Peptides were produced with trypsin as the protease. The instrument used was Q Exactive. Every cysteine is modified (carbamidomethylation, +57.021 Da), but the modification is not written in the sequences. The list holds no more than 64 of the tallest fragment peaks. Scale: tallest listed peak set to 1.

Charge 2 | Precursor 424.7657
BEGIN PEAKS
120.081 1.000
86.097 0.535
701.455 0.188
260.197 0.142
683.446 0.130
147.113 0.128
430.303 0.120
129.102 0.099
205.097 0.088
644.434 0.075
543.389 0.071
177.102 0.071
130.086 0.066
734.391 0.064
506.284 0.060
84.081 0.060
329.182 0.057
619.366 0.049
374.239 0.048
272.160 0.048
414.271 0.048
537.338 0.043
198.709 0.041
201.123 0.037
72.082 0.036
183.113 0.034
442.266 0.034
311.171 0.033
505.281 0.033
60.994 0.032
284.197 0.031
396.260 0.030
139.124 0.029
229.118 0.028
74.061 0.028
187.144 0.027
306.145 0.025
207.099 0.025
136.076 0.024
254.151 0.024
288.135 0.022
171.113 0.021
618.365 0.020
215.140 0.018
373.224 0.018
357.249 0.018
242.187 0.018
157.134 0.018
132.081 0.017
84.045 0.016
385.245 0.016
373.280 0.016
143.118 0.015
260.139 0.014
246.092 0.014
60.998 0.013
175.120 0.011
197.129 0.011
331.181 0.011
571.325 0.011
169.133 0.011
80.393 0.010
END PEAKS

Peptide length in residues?
Residue count: 8.

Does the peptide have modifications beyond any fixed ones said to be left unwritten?
Negative.

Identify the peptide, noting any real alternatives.
FGTLGILK
Conf.: firm, 99%

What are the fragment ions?
immonium T 74.061 | immonium K-17 84.081 | immonium L/I 86.097 | immonium F 120.081 | y1-18 129.102 | y1-17 130.086 | internal LG-28 143.118 | y1 147.113 | internal LG 171.113 | a2 177.102 | internal TL-28 187.144 | internal TL-18 197.129 | b2 205.097 | internal TL 215.140 | y2-18 242.187 | internal GTL-18 254.151 | y2 260.197 | internal GTL 272.160 | internal LGI 284.197 | b3-18 288.135 | b3 306.145 | internal GTLG 329.182 | y3 373.280 | internal TLGI 385.245 | y4 430.303 | y5 543.389 | b6-18 571.325 | y6 644.434 | y7-18 683.446 | y7 701.455

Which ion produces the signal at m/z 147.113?
Peak m/z 147.113 -> y1: the last residue (K), charge 1+.

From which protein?
OmpA family protein (FUT82_09680, A0AAE6ITW8, Treponema phagedenis), residues 170 to 177; it is shared, with other genes numbering 1.

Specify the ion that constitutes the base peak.
The ion immonium F gives the peak at m/z 120.081; it corresponds to the immonium ion of phenylalanine.

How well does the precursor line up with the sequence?
The mass error is +0.1 ppm, as the calculated m/z is 424.7656.